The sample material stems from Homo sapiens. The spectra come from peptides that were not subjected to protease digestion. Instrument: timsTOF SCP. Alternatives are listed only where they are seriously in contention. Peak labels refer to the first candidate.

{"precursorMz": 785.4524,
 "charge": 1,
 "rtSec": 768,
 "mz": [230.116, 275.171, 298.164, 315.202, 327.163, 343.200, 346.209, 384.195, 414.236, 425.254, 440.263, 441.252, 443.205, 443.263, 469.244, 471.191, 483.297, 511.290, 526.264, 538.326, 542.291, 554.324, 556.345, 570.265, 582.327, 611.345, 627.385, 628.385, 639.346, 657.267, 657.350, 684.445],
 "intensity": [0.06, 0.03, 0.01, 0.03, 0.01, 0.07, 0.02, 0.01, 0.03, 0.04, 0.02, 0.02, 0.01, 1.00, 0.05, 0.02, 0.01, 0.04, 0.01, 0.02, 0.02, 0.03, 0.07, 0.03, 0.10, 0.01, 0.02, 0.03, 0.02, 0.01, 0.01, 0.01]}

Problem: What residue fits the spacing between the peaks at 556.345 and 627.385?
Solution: Observed difference: 71.040. Matching residue: alanine (A). Residue mass: 71.037.

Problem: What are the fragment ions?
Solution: 275.171 -> y3, 346.209 -> y4, 443.263 -> y5, 556.345 -> y6, 627.385 -> y7, 230.116 -> b3, 343.200 -> b4, 511.290 -> b6, 582.327 -> b7, 639.346 -> b8, 315.202 -> a4, 483.297 -> a6, 554.324 -> a7, 611.345 -> a8

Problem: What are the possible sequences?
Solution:
1) SAAIPAAGK [99%]

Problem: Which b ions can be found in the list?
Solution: b3, b4, b6, b7 and b8.